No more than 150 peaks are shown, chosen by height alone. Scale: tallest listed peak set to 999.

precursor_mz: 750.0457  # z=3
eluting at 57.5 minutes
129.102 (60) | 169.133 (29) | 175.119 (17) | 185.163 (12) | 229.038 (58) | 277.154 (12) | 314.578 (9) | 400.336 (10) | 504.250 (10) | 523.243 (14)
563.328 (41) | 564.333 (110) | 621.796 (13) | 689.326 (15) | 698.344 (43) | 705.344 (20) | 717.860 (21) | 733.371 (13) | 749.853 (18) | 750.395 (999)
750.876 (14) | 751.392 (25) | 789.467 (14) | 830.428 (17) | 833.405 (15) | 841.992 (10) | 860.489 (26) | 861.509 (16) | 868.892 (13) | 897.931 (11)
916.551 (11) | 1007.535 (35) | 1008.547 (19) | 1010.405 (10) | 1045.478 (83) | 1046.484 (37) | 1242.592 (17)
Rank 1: KPPGAAPLGAM[Oxidation]PVPDQPSSASEK
Certainty: highly likely, 90%
Lower-ranked matches: n/a
Modified residues: oxidation on M11; Monoisotopic mass: 2247.1205 Da; Error: -2.3 ppm; Share of listed intensity explained: 17%; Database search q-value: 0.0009; Taxon: Homo sapiens; Neutral mass: 2247.115 Da; Order not fixed by the main ion series: K1-G9, P12-V13, P14-D15, P17-K23
Marked peaks:
705.344 y7
833.405 y8
1045.478 y10
523.243 y10^2
789.467 b9
860.489 b10
1007.535 b11
129.102 y1-H2O
1008.547 b11 iso1
1046.484 y10 iso1

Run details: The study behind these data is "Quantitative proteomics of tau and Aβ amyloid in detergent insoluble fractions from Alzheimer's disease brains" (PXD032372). The sample under study is from Homo sapiens. Sample details: material: frontal cortex; clinical group: Alzheimer's disease. Proteins were digested with trypsin. Spectra were acquired by HCD fragmentation; the instrument was Orbitrap Eclipse.